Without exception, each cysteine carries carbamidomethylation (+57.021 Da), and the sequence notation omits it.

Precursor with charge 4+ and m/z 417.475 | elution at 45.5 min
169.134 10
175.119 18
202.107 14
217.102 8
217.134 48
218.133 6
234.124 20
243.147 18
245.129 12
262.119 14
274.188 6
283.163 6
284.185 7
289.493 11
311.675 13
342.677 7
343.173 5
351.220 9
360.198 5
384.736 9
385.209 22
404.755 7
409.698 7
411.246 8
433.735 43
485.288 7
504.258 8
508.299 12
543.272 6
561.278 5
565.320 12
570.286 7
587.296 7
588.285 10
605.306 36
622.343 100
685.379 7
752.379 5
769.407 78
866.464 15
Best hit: NFNKTPVPFGGPHVR
Assignment confidence: 99%
Bonds covered: 11 of 14 | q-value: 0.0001 | Protein: Myozenin-3 (Myoz3, Q8R4E4) | Protein positions: 187-201 | Species: Mus musculus | Observed mass: 1665.871 Da | Order not shown by the fragments: N1-F2, N3-K4, P6-V7
Interpreted peaks: y1 175.119 | int PF-CO 217.134 | a2 234.124 | int NK 243.147 | int PF 245.129 | b2 262.119 | y2 274.188 | y5^2 283.163 | y8^3 289.493 | y6^2 311.675 | b6-H2O^2 342.677 | b6-NH3^2 343.173 | y7^2 385.209 | y3 411.246 | y8^2 433.735 | b4 504.258 | y4 508.299 | b10-NH3^2 543.272 | y5 565.320 | b5-H2O 587.296 | b5 605.306 | y6 622.343 | y7-NH3 752.379 | y7 769.407 | y8 866.464

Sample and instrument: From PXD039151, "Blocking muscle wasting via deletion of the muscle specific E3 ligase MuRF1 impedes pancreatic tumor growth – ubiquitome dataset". The sample is from Mus musculus. The sample: material: tibialis anterior muscle (pooled); extract: diGly (K-ε-GG) ubiquitin remnant peptide enrichment. Enzymatic digestion was performed using trypsin. Instrument: Orbitrap Fusion Lumos; fragmentation: HCD.